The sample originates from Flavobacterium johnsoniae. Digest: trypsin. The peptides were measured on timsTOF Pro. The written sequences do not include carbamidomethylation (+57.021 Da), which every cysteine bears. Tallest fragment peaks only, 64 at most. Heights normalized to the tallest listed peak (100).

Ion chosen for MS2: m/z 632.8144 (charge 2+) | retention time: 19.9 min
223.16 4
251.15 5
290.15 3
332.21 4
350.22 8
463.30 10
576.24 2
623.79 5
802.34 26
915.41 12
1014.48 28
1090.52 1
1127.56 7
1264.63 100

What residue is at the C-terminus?
Arginine, i.e. R.

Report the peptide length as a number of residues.
It contains 11 residues.

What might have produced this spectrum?
HIVLPEGNDDR (0.99)

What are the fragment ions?
| m/z | ion |
|---|---|
| 223.16 | a2 |
| 251.15 | b2 |
| 290.15 | y2 |
| 332.21 | b3-H2O |
| 350.22 | b3 |
| 463.30 | b4 |
| 576.24 | y5 |
| 802.34 | y7 |
| 915.41 | y8 |
| 1014.48 | y9 |
| 1090.52 | b10 |
| 1264.63 | parent |